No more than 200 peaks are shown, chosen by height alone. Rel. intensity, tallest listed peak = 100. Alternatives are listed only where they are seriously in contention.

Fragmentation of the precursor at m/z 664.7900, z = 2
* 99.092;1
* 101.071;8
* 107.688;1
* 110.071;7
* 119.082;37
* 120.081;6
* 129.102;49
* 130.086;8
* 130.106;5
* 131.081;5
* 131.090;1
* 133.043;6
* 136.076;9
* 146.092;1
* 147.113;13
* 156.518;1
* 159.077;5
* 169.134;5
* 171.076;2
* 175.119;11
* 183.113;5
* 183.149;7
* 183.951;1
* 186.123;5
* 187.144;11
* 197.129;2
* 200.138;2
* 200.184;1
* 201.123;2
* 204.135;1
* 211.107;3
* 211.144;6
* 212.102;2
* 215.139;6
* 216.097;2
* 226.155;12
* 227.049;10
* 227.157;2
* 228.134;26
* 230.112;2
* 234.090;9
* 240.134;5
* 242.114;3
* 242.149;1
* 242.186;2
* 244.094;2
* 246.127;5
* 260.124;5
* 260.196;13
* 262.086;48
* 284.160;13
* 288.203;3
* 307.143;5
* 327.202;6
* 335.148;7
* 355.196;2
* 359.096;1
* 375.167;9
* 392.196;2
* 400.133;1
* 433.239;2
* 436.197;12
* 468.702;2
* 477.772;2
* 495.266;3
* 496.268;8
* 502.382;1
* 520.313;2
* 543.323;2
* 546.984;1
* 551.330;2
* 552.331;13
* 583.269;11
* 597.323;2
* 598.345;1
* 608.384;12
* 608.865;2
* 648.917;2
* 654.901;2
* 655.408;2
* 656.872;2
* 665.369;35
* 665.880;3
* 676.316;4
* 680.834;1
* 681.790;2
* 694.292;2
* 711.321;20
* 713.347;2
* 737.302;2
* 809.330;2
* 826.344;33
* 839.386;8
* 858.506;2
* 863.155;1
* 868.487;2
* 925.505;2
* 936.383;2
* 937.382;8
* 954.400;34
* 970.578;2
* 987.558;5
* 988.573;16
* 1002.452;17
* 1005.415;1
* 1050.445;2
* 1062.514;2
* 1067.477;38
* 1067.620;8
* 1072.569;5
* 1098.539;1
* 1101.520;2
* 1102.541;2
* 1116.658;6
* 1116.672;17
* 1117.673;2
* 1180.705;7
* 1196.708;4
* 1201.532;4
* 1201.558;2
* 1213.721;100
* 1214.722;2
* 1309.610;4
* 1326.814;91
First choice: TC[Carbamidomethyl]LQDQFTC[Carbamidomethyl]R
Conf.: 99%
Not ruled out: n/a
PTMs: carbamidomethylation on C2 and carbamidomethylation on C9
Calculated mass: 1327.5649 Da
Precursor mass error: +0.4 ppm
From protein: EGF-like domain-containing protein (NEMVEDRAFT_v1g60176, A7RXU8)
Organism: Nematostella vectensis
Assigned peaks: [(175.119, "y1 +R"), (335.148, "y2 +C[Carbamidomethyl]"), (436.197, "y3 +T"), (583.269, "y4 +F"), (711.321, "y5 +Q"), (826.344, "y6 +D"), (954.400, "y7 +Q"), (1067.477, "y8 +L"), (262.086, "b2 +TC[Carbamidomethyl]"), (375.167, "b3 +L"), (694.292, "y5-NH3"), (809.330, "y6-NH3"), (936.383, "y7-H2O"), (937.382, "y7-NH3"), (468.702, "y7-H2O^2"), (1050.445, "y8-NH3"), (234.090, "a2"), (101.071, "Imm-Q"), (120.081, "Imm-F"), (133.043, "Imm-C(cam)")]

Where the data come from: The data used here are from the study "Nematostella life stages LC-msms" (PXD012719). The specimen is from Nematostella vectensis. The peptides result from digestion with trypsin. These spectra were measured on Q Exactive. Fragments with a clear isotope pattern were recalculated as singly charged ions.